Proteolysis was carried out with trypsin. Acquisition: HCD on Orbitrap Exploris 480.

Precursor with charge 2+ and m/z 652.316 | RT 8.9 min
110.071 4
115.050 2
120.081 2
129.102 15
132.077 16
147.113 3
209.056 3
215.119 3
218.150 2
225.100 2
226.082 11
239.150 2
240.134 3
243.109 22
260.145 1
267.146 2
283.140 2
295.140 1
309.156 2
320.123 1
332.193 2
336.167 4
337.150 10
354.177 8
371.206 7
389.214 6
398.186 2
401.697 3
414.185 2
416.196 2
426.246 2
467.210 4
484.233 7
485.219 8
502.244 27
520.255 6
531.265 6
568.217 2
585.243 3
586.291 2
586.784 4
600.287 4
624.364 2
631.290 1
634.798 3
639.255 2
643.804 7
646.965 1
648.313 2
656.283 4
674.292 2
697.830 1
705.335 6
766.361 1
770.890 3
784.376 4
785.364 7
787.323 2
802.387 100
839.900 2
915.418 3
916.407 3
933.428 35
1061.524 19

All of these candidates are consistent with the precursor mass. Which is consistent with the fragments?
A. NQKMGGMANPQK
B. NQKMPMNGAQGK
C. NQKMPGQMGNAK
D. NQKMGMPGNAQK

Answer: C (NQKMPGQMGNAK).

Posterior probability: 0.99
Fragment assignments:
y1: 147.113
y2: 218.150
y3: 332.193
y4: 389.214
y5: 520.255
y6: 648.313
y7: 705.335
y8: 802.387
y8++: 401.697
y9: 933.428
y10: 1061.524
y10++: 531.265
b2: 243.109
b3: 371.206
b4: 502.244
b7: 784.376
b8: 915.418
y1-H2O: 129.102
y6-NH3: 631.290
y8-NH3: 785.364
y9-NH3: 916.407
y11-NH3++: 586.784
b2-H2O: 225.100
b2-NH3: 226.082
b3-NH3: 354.177
b4-H2O: 484.233
b4-NH3: 485.219
b7-H2O: 766.361
p-NH3++: 643.804
internal-PGQ: 283.140
internal-PGQMGN: 585.243